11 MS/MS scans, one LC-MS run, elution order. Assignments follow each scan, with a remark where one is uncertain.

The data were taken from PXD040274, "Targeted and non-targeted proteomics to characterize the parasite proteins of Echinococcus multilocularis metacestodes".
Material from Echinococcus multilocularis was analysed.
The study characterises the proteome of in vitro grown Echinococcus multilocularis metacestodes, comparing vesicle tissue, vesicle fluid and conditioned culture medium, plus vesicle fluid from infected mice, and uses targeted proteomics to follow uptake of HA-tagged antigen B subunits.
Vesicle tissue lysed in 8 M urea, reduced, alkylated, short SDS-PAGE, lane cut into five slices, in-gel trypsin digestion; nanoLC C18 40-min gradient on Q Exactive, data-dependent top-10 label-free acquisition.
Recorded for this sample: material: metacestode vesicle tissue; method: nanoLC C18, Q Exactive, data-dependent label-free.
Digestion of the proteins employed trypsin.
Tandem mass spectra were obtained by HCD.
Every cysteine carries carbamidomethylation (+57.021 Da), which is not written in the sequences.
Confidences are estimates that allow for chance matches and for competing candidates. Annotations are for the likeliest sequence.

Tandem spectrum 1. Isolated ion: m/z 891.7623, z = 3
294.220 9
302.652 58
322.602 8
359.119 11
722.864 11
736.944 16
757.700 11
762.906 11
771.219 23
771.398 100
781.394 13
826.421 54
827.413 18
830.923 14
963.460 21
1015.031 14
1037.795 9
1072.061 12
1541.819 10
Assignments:
m/z 771.398: y13 2+
m/z 826.421: y7
m/z 963.460: y8
m/z 722.864: y12 2+
m/z 359.119: int(NDE)
m/z 1541.819: y13
Proposed peptides: {"ATNDENSEAAKPPQQKHPTNNQPR at M+1": "very low, 35%", "ATN[Deamidated]DENSEAAKPPQQKHPTNNQPR": "very low, 10%", "ATNDEN[Deamidated]SEAAKPPQQKHPTNNQPR": "very low, 10%"}
Neutral mass: 2672.265 Da (M+1 peak)

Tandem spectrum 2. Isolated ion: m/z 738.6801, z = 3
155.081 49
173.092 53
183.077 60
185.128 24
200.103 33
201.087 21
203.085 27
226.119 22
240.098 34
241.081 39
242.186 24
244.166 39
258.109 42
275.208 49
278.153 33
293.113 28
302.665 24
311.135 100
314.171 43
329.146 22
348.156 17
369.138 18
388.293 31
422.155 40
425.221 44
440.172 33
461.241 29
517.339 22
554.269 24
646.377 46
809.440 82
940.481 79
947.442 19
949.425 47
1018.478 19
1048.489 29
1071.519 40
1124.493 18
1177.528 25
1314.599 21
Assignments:
m/z 311.135: b3-H2O
m/z 809.440: y6
m/z 940.481: y7
m/z 183.077: b2-H2O
m/z 173.092: a2
m/z 275.208: y2
m/z 646.377: y5
m/z 258.109: int(QE)
m/z 422.155: int(YEE)
m/z 1071.519: y8
m/z 240.098: int(QE-H2O)
m/z 200.103: int(AQ)
m/z 440.172: b4-H2O
m/z 388.293: y3
m/z 293.113: int(YE)
m/z 242.186: int(LK)
m/z 329.146: b3
m/z 517.339: y4
m/z 1314.599: y10
m/z 201.087: b2
m/z 1124.493: b10-H2O
Proposed peptides: {"EAQEQANKNEMMYEELKK at M+1": "high, 99%"}
PTMs: none
Chemical formula: C92H149N25O34S2
Calculated mass: 2212.0140 Da
Share of listed intensity explained: 61%
Cleavages seen: 10 of 17
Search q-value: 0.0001
Source protein: Tropomyosin (EmuJ_000787700, A0A068Y6X9)
Residues: 108-125
Protein's organism: Echinococcus multilocularis
Neutral mass: 2213.018 Da (M+1 peak)
Order not shown by the fragments: E1-A2, E4-K8, N9-E10

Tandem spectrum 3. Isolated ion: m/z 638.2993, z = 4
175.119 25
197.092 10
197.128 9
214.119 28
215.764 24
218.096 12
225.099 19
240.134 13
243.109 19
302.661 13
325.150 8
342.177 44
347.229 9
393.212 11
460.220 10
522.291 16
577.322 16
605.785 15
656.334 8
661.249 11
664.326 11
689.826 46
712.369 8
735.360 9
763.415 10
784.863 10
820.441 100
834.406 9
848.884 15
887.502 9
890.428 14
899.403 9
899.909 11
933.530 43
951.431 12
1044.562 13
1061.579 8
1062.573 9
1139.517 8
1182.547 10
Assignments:
m/z 689.826: y14 2+
m/z 175.119: y1
m/z 605.785: y12 2+
m/z 240.134: int(PAA)
m/z 951.431: y9
m/z 664.326: y6
m/z 661.249: b6
m/z 460.220: y14 3+
m/z 735.360: y7
m/z 1139.517: y11
Proposed peptides: {"MDVDEAPVSAGVPAASTSEAASHGHR at M+1": "fairly high, 90%"}
PTMs: none
Chemical formula: C104H165N33O40S
Calculated mass: 2548.1612 Da
Share of listed intensity explained: 23%
Cleavages seen: 8 of 25
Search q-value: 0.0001
Source protein: 26S proteasome non-ATPase regulatory subunit 4 (EmuJ_000725300, A0A068YBW6)
Residues: 325-350
Protein's organism: Echinococcus multilocularis
Neutral mass: 2549.168 Da (M+1 peak)
Order not shown by the fragments: M1-A6, P7-V12, P13-A14, S16-T17, S18-E19, A21-H25

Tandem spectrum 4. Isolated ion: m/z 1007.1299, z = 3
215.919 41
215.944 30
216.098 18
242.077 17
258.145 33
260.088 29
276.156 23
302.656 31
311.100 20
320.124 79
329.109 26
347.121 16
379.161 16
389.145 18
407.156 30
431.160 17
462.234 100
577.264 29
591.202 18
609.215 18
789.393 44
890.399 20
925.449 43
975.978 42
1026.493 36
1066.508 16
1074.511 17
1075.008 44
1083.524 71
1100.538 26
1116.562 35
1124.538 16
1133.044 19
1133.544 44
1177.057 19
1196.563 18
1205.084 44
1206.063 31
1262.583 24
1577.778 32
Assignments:
m/z 462.234: y3
m/z 320.124: b3
m/z 1083.524: y20 2+
m/z 789.393: y14 2+
m/z 1205.084: y23 2+
m/z 1075.008: y20-NH3 2+
m/z 1133.544: y21 2+ isotope
m/z 925.449: y17 2+
m/z 975.978: y18 2+
m/z 1026.493: y19 2+
m/z 258.145: y2-H2O
m/z 1577.778: y14
m/z 407.156: b4
m/z 260.088: int(GDS)
m/z 577.264: y4
m/z 1100.538: y10
m/z 1262.583: y24 2+
m/z 276.156: y2
m/z 890.399: y8
m/z 1133.044: y21 2+
m/z 216.098: int(NT)
m/z 1196.563: y23-NH3 2+
m/z 609.215: b6
m/z 591.202: b6-H2O
m/z 389.145: b4-H2O
m/z 1074.511: y20-H2O 2+
m/z 242.077: int(GDS-H2O)
m/z 347.121: int(GDSS)
m/z 379.161: a4
m/z 1124.538: y21-NH3 2+
Proposed peptides: {"FGDSSDGSVNTTGNTPSHRPLGNAADWEK at M+2": "high, 99%"}
PTMs: none
Chemical formula: C126H189N39O48
Calculated mass: 3016.3547 Da
Share of listed intensity explained: 79%
Cleavages seen: 15 of 28
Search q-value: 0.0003
Source protein: SAP (EmuJ_000294500, A0A068XT16)
Residues: 124-152
Protein's organism: Echinococcus multilocularis
Neutral mass: 3018.368 Da (M+2 peak)
Order not shown by the fragments: F1-D3, G7-S8, G13-T15, P16-R19, P20-L21, G22-A25, E28-K29

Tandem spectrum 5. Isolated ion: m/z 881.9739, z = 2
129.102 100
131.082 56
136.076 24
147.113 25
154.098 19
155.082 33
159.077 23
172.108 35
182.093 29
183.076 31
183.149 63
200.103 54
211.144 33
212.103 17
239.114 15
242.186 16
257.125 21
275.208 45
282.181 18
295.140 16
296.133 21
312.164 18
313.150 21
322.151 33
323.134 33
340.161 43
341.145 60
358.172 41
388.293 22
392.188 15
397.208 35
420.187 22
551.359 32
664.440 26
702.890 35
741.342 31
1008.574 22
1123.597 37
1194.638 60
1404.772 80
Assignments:
m/z 129.102: y1-H2O
m/z 1404.772: y12
m/z 183.149: int(PL-CO)
m/z 341.145: b4-NH3
m/z 1194.638: y10
m/z 131.082: int(GT-CO)
m/z 200.103: b2
m/z 275.208: y2
m/z 340.161: b4-H2O
m/z 358.172: b4
m/z 1123.597: y9
m/z 172.108: a2
m/z 702.890: y12 2+
m/z 397.208: int(PLAD)
m/z 211.144: int(PL)
m/z 551.359: y4
m/z 183.076: b2-NH3
m/z 182.093: b2-H2O
m/z 664.440: y5
m/z 147.113: y1
m/z 136.076: immonium Y
m/z 159.077: int(GT)
m/z 388.293: y3
m/z 1008.574: y8
m/z 257.125: b3
m/z 282.181: int(PLA)
m/z 242.186: int(LK)
m/z 239.114: b3-H2O
Proposed peptides: {"QAGTPLADQTDIYLKK at M+1": "high, 99%"}
PTMs: none
Chemical formula: C78H128N20O26
Calculated mass: 1760.9309 Da
Share of listed intensity explained: 79%
Cleavages seen: 11 of 15
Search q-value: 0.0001
Neutral mass: 1761.933 Da (M+1 peak)
Order not shown by the fragments: Q1-A2, P5-L6, Q9-D11

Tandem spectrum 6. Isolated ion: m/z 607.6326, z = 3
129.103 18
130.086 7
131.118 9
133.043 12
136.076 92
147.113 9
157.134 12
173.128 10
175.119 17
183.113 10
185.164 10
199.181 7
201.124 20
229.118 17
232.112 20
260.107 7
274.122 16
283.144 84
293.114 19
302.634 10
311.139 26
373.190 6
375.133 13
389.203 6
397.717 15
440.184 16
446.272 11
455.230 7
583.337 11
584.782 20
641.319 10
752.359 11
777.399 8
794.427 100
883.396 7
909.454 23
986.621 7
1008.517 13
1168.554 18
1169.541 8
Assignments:
m/z 794.427: y7
m/z 136.076: immonium Y
m/z 283.144: a2
m/z 311.139: b2
m/z 909.454: y8
m/z 584.782: y10 2+
m/z 201.124: int(EV-CO)
m/z 232.112: int(CV-CO)
m/z 293.114: int(YE)
m/z 1168.554: y10
m/z 229.118: int(EV)
m/z 175.119: y1
m/z 274.122: int(IC)
m/z 440.184: b3
m/z 397.717: y7 2+
m/z 1008.517: y9
m/z 375.133: int(CVD)
m/z 133.043: immonium C(cam)
m/z 446.272: y4
m/z 583.337: y5
m/z 641.319: y11 2+
m/z 777.399: y7-NH3
m/z 260.107: int(CV)
m/z 455.230: y8 2+
m/z 373.190: int(VIC)
m/z 389.203: y7-NH3 2+
Proposed peptides: {"FYEVICVDPNHSAIR at M+1": "high, 99%"}
PTMs: only the fixed ones
Chemical formula: C81H122N22O24S
Calculated mass: 1818.8723 Da
Share of listed intensity explained: 82%
Cleavages seen: 10 of 14
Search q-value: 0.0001
Source protein: Ribosomal protein L15 (EmuJ_000252800, A0A087W238)
Residues: 129-143
Protein's organism: Echinococcus multilocularis
Neutral mass: 1819.876 Da (M+1 peak)
Order not shown by the fragments: F1-Y2, P9-N10, S12-I14

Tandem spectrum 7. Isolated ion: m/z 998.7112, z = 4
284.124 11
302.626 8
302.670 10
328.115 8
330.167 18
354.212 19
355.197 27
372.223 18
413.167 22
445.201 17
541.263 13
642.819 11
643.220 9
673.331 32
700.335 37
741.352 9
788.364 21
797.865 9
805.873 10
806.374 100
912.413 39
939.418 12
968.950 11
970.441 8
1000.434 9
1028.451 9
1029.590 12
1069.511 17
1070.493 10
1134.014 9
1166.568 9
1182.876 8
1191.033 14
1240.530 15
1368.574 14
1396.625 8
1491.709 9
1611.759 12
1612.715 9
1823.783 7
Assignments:
m/z 806.374: y13 2+
m/z 912.413: y15 2+
m/z 700.335: y11 2+
m/z 673.331: y5
m/z 355.197: y3-NH3
m/z 413.167: int(PDAE)
m/z 788.364: y6
m/z 354.212: y3-H2O
m/z 372.223: y3
m/z 330.167: b3
m/z 445.201: b4
m/z 1191.033: y20 2+
m/z 541.263: int(PDAEK)
m/z 1611.759: y13
m/z 284.124: int(PDA)
m/z 968.950: y16 2+
m/z 642.819: y10 2+
m/z 805.873: b14 2+
m/z 797.865: y13-NH3 2+
m/z 741.352: int(PKDWVD)
m/z 1000.434: y8
m/z 328.115: int(DDP)
m/z 970.441: y24 3+
m/z 1182.876: y30 3+
m/z 1823.783: y15
Proposed peptides: {"TIDDPDAEKPKDWVDEAEIPDPDDRKPDDWDQPK at M+1": "fairly high, 90%"}
PTMs: none
Chemical formula: C173H256N44O65
Calculated mass: 3989.8079 Da
Share of listed intensity explained: 75%
Cleavages seen: 13 of 33
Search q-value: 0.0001
Neutral mass: 3990.816 Da (M+1 peak)
Order not shown by the fragments: T1-D3, P5-P10, K11-V14, D15-E18, P20-D21, P22-D23, R25-K26, P27-D28, W30-D31, Q32-K34

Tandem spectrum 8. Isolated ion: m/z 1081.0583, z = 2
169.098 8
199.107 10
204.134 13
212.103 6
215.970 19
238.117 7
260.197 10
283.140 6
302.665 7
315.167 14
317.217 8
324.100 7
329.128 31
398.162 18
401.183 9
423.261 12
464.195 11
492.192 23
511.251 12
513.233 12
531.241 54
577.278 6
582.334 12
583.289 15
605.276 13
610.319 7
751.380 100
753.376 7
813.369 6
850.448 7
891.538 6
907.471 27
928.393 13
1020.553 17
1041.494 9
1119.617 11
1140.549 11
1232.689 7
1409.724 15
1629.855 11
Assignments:
m/z 751.380: y6
m/z 531.241: b5
m/z 329.128: int(PAC)
m/z 907.471: y8
m/z 492.192: int(PACY)
m/z 1020.553: y9
m/z 1409.724: b14
m/z 583.289: y4
m/z 315.167: b3
m/z 928.393: b9
m/z 605.276: int(PACYL)
m/z 513.233: b5-H2O
m/z 423.261: y3
m/z 511.251: int(PNADI)
m/z 1629.855: y15
m/z 1140.549: b11
m/z 1119.617: y10
m/z 260.197: y2
m/z 1041.494: b10
m/z 169.098: int(PA)
m/z 610.319: int(PNADIV)
m/z 1232.689: y11
m/z 850.448: y7
m/z 324.100: int(CY)
m/z 212.103: int(PN)
m/z 283.140: int(PNA)
m/z 813.369: b8
Proposed peptides: {"KADTDPNADIVIGVPACYLK at M+1": "high, 99%"}
PTMs: only the fixed ones
Chemical formula: C95H154N24O31S
Calculated mass: 2159.0933 Da
Share of listed intensity explained: 78%
Cleavages seen: 12 of 19
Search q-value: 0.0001
Source protein: Triosephosphate isomerase (EmuJ_000416400, A0A068XX27)
Residues: 29-48
Protein's organism: Echinococcus multilocularis
Neutral mass: 2160.102 Da (M+1 peak)
Order not shown by the fragments: K1-D3, T4-D5, P6-A8, P15-A16, L19-K20

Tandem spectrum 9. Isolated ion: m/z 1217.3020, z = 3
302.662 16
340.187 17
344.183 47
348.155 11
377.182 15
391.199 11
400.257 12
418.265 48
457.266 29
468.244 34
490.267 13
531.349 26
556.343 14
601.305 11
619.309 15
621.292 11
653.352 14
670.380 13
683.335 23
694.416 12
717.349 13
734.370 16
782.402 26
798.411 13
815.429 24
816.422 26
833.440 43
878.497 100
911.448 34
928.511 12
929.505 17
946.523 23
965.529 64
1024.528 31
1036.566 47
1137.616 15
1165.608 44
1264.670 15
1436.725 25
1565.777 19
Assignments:
m/z 878.497: y8
m/z 965.529: y9
m/z 418.265: y4
m/z 344.183: b3
m/z 1036.566: y10
m/z 1165.608: y11
m/z 833.440: b7
m/z 468.244: int(PELQ)
m/z 457.266: b4
m/z 531.349: y5
m/z 1436.725: y14
m/z 815.429: b7-H2O
m/z 946.523: b8
m/z 683.335: int(PELQSQ)
m/z 1565.777: y15
m/z 929.505: b8-NH3
m/z 340.187: int(IPE)
m/z 377.182: int(VNY)
m/z 1264.670: y12
m/z 619.309: int(PSYIGT)
m/z 653.352: b6-NH3
m/z 670.380: b6
m/z 490.267: int(IVNY)
m/z 694.416: y6
m/z 400.257: y4-H2O
m/z 928.511: b8-H2O
m/z 391.199: int(NYI)
m/z 348.155: int(PSY)
Proposed peptides: {"TLEIVNYIPELQSQVELIEGDVEASPSYIGTLK at M+2": "fairly high, 95%"}
PTMs: none
Chemical formula: C164H263N37O56
Calculated mass: 3646.8869 Da
Share of listed intensity explained: 77%
Cleavages seen: 15 of 32
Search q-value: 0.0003
Source protein: PPPDE peptidase domain containing protein 2 (EmuJ_000438500, A0A068Y4E1)
Residues: 423-455
Protein's organism: Echinococcus multilocularis
Neutral mass: 3648.884 Da (M+2 peak)
Order not shown by the fragments: T1-E3, V5-N6, P9-I18, G20-D21, P26-S27, G30-K33

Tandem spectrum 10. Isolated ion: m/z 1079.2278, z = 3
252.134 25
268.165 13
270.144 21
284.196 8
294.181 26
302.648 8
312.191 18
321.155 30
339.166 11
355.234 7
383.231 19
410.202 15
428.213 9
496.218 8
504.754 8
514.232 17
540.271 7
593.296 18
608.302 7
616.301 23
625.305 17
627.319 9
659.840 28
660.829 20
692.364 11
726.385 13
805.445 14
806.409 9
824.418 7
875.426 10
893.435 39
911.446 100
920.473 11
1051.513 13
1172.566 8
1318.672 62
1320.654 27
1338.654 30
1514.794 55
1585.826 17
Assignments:
m/z 911.446: b10
m/z 1318.672: y12
m/z 1514.794: y14
m/z 893.435: b10-H2O
m/z 1338.654: b15
m/z 321.155: b4-H2O
m/z 659.840: y12 2+
m/z 294.181: int(PVP)
m/z 252.134: int(PGP)
m/z 270.144: int(PAT)
m/z 383.231: int(IPAT)
m/z 312.191: int(PTI)
m/z 593.296: y5
m/z 1585.826: y15
m/z 514.232: int(PGLMD)
m/z 805.445: y7
m/z 1051.513: y9
m/z 268.165: int(APV)
m/z 920.473: y8
m/z 339.166: b4
m/z 692.364: y6
m/z 627.319: int(PGLMDL)
m/z 428.213: int(PATSA)
Proposed peptides: {"SPGPPSTSSIPATSAPTIAPVPGLMDLVSMLDK at M+1": "fairly high, 90%"}
PTMs: none
Chemical formula: C142H236N34O47S2
Calculated mass: 3233.6564 Da
Share of listed intensity explained: 75%
Cleavages seen: 11 of 32
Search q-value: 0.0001
Source protein: Thioredoxin protein 1 (EmuJ_000317800, A0A068XUY7)
Residues: 111-143
Protein's organism: Echinococcus multilocularis
Neutral mass: 3234.662 Da (M+1 peak)
Order not shown by the fragments: S1-P4, P5-I10, P11-A15, P16-I18, P20-V21, P22-L24, S29-K33

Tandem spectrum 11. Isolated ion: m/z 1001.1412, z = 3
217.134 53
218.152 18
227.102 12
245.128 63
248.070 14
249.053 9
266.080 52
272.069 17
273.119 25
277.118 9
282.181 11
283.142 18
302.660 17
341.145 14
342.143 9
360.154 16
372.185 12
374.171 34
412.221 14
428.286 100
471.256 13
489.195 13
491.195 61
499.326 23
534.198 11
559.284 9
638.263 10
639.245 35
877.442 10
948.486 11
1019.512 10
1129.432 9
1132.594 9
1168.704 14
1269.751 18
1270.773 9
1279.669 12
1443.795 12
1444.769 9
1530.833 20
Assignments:
m/z 266.080: y2
m/z 639.245: y5
m/z 412.221: b5-H2O
m/z 248.070: y2-H2O
m/z 559.284: b6-H2O
Proposed peptides: {"AGTSLFLADLTHPELAAFPFM[Oxidation]DPFECS at M+1": "low, 55%"}
Neutral mass: 3000.402 Da (M+1 peak)